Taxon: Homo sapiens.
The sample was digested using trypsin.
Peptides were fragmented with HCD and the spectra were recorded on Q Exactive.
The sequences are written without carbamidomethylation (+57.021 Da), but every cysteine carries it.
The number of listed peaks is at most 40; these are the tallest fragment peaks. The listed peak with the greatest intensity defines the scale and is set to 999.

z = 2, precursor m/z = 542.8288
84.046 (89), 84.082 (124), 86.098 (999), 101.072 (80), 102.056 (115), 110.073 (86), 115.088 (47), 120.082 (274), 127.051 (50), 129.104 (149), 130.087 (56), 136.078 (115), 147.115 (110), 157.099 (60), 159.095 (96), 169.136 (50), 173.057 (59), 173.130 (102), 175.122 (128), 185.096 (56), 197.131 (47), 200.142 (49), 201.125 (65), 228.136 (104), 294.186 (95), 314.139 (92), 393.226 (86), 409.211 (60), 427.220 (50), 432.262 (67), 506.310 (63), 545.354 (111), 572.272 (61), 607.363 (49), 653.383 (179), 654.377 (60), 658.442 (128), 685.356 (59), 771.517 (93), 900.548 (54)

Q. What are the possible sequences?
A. SPELLLASVR (99%)

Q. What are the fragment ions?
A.
84.046  immonium E-H2O
86.098  immonium L/I
102.056  immonium E
157.099  a2
175.122  y1
185.096  b2
314.139  b3
409.211  b4-H2O
427.220  b4
432.262  y4
545.354  y5
653.383  b6
658.442  y6
771.517  y7
900.548  y8

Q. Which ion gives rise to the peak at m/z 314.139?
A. m/z: 314.139 | Ion: b3 | Description: the first 3 residues (SPE), charge 1+

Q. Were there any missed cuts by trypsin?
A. No missed cleavages.